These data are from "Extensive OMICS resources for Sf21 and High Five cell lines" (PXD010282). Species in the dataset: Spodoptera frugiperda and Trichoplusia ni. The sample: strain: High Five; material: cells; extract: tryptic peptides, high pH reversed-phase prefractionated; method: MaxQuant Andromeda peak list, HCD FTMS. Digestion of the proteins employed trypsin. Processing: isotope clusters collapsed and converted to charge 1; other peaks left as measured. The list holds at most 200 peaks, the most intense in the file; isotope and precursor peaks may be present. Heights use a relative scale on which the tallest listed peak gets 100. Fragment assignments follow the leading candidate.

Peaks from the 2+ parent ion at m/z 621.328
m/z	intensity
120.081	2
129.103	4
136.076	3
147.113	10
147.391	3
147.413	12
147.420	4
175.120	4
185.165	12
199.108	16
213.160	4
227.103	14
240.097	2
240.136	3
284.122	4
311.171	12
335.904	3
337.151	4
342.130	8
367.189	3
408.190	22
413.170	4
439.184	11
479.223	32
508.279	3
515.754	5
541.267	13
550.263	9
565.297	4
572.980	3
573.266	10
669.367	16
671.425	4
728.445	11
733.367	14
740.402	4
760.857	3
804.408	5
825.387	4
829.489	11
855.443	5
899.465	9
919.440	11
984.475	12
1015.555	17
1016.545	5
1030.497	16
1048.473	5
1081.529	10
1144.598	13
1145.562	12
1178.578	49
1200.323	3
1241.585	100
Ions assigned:
147.113	y1
671.425	y6
728.445	y7
829.489	y8
1015.555	y10
508.279	y10²⁺
1144.598	y11
227.103	b2
284.122	b3
413.170	b4
129.103	y1-H2O
199.108	a2
Peptide: PEGETGPSAIRK
Estimated confidence: almost certain, 99%
Lower-ranked matches: none
Mods: none | Chemical formula: C52H88N16O19 | Calculated monoisotopic mass: 1240.6412 Da | Bond coverage: 7 of 11 | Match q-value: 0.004 | Specificity: one end was not made by the enzyme